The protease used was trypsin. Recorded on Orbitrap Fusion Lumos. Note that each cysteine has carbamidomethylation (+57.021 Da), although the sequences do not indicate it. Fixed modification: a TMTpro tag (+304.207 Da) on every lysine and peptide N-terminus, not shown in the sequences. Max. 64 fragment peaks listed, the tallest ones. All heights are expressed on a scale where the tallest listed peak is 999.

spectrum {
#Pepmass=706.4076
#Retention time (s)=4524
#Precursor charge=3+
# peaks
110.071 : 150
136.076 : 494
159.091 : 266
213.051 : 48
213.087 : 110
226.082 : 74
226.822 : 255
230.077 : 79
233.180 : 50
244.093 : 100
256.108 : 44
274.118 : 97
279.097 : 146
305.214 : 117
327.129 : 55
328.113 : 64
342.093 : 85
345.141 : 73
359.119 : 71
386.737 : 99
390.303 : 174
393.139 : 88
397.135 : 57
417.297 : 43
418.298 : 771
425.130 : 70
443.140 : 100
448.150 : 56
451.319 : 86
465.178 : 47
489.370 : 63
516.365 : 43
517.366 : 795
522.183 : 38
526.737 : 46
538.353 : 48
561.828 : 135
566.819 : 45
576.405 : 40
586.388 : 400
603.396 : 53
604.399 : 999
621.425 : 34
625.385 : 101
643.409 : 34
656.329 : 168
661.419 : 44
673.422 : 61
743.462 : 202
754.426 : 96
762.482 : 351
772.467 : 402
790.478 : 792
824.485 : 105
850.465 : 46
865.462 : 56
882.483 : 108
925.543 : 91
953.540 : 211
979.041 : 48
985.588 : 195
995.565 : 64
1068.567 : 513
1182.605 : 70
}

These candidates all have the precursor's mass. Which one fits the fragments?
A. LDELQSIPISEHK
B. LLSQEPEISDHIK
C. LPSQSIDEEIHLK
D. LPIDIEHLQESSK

Option D, LPIDIEHLQESSK.

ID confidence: confident, 99%
Labelled peaks:
imm(H): 110.07
whole tag: 305.21
QES-18 internal: 327.13
QES internal: 345.14
a1: 390.30
b1: 418.30
y1: 451.32
y2: 538.35
b7^2: 561.83
y7^2: 566.82
y3: 625.39
b4: 743.46
y4: 754.43
y12^2: 850.47
y5-17: 865.46
y5: 882.48
b6: 985.59
y6: 995.57